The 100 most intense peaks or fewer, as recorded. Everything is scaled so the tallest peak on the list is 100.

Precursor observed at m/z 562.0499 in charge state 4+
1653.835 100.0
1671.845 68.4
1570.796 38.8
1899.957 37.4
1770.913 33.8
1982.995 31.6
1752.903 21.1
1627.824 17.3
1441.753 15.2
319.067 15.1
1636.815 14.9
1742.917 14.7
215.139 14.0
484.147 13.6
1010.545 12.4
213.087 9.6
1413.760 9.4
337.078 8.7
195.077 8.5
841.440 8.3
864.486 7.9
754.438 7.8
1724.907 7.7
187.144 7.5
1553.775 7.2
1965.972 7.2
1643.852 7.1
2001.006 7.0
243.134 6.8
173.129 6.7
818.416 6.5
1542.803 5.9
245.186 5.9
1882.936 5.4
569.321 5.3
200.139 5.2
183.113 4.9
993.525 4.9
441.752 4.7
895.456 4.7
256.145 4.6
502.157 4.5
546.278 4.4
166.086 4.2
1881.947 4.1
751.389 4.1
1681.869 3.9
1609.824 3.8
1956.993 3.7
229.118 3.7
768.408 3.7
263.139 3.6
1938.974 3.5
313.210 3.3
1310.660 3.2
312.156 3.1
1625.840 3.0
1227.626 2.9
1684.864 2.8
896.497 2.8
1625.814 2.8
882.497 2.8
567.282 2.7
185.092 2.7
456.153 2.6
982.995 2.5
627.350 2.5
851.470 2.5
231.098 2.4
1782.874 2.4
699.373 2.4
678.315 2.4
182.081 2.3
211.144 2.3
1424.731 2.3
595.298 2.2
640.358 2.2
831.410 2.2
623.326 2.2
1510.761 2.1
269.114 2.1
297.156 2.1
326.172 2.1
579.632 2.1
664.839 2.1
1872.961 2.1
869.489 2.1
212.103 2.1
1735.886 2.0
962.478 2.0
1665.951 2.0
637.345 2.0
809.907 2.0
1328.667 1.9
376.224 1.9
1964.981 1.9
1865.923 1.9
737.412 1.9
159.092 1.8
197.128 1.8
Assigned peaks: 245.186 = y2, 313.210 = b2, 841.440 = b6, 1227.626 = b9, 1328.667 = b10, 664.839 = b10^2+, 1441.753 = b11, 1570.796 = b12, 1671.845 = b13, 1770.913 = b14, 1899.957 = b15, 2001.006 = b16, 751.389 = y13-H2O^2+, 1310.660 = b10-H2O, 1424.731 = b11-NH3, 1553.775 = b12-NH3, 1653.835 = b13-H2O, 1752.903 = b14-H2O, 1881.947 = b15-H2O, 1882.936 = b15-NH3, 1982.995 = b16-H2O, 1413.760 = a11, 1542.803 = a12, 1643.852 = a13, 1742.917 = a14, 187.144 = internal-TL-CO, 197.128 = internal-TL-H2O, 213.087 = internal-ET-H2O, 215.139 = internal-TL, 229.118 = internal-VE, 231.098 = internal-ET, 243.134 = internal-LE
Call: RREQRDKEETLETVETIL (confidence 99%)
Calculated mass: 2244.1710 Da; Precursor error: -0.2 ppm; Intensity explained: 62%; Backbone bonds with an ion: 10 of 17; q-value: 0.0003; From protein: G-patch domain-containing protein (CELE_T23G7.3, Q22705); Location: 256-273; Protein's organism: Caenorhabditis elegans; Observed mass: 2244.170 Da; Order not fixed by the main ion series: E3-D6, K7-E9

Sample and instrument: Taxon: Caenorhabditis elegans. Experimental condition: strain: syp-4::ha(ie29); gfp::cosa-1(meIs8); genotype: HA-tagged SYP-4, GFP-tagged COSA-1; material: meiotic nuclei from germline; time: young adult (48 hours after L1); medium: peptone-enriched nematode growth medium with E. coli OP50; treatment: bait: anti-HA antibody (SYP-4::HA); extract: anti-HA immunoprecipitation, in-gel digestion. The enzyme used for digestion was chymotrypsin.